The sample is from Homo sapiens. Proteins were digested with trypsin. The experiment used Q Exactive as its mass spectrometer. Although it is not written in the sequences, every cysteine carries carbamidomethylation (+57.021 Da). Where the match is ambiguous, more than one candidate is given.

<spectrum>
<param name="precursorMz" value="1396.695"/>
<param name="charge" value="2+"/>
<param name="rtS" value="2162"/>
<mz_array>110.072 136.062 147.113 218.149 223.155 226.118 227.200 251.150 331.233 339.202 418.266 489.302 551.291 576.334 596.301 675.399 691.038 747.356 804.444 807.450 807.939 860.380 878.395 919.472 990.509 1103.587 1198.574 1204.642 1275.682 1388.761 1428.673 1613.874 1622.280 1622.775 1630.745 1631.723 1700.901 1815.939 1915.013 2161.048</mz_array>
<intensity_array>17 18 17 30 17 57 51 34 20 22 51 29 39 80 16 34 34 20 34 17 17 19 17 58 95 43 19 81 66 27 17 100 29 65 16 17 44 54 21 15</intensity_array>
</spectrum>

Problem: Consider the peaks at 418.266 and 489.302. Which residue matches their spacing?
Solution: Subtraction gives 71.036, which matches the residue mass of alanine (A) (71.037).

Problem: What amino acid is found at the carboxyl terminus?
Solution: Residue: lysine (K).

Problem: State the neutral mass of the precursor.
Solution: The neutral mass is 2791.375 Da, from (m/z − 1.00728) × 2.

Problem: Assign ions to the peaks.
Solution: [(147.113, "y1"), (218.149, "y2"), (226.118, "internal PQ"), (331.233, "y3"), (339.202, "internal PQL"), (418.266, "y4"), (489.302, "y5"), (576.334, "y6"), (675.399, "y7"), (747.356, "b8"), (804.444, "y8"), (807.450, "y16²⁺"), (860.380, "b9-H2O"), (878.395, "b9"), (919.472, "y9"), (990.509, "y10"), (1103.587, "y11"), (1204.642, "y12"), (1275.682, "y13"), (1388.761, "y14"), (1613.874, "y16"), (1700.901, "y17"), (1815.939, "y18"), (1915.013, "y19"), (2161.048, "y21")]

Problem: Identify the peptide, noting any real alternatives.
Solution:
* VSSTGSIDMVDSPQLATLADEVSASLAK 0.99